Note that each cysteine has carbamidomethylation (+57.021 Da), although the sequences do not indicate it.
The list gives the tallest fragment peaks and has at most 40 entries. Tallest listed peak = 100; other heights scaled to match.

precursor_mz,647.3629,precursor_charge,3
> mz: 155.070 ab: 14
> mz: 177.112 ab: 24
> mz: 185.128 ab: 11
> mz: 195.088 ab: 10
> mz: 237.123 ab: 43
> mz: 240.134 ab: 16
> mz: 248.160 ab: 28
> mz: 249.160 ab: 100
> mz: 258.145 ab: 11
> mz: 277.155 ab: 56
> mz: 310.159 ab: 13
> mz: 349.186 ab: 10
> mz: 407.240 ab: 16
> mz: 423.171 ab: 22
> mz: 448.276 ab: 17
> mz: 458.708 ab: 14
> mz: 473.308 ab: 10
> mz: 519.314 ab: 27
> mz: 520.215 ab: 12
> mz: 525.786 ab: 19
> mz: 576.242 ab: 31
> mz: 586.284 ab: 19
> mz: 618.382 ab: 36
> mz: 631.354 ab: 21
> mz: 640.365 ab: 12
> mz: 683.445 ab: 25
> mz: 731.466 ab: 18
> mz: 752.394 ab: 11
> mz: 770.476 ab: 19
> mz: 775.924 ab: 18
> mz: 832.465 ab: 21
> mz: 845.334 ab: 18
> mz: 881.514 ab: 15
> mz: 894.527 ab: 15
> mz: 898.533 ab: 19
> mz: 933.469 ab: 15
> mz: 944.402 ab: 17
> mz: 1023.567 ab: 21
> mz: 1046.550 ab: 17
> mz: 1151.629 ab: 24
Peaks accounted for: 249.160: a2, 277.155: b2, 618.382: y6, 248.160: y2, 519.314: y5, 1151.629: y10, 832.465: y15^2, 1023.567: y9, 775.924: y14^2, 731.466: y7, 1046.550: b9, 448.276: y4, 240.134: EK-18 internal, 894.527: y8, 640.365: y11^2, 185.128: LA internal, 258.145: EK internal
Match: LYLAAEKQEYIVATVTK, probability 0.99
Modifications: none; Matched intensity: 52%; Bond coverage: 11 of 16; Protein: 39 kDa FK506-binding nuclear protein (Fkbp39, P54397); Protein positions: 38-54; Taxon: Drosophila melanogaster; Neutral mass: 1939.067 Da; Residues whose order the peaks leave open: L1-Y2, A4-E6, T14-V15, T16-K17

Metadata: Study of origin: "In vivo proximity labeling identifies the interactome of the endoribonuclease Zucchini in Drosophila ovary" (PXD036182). This sample is of Drosophila melanogaster origin. Proteins were digested with trypsin. MS instrument: Orbitrap Eclipse | fragmentation: HCD.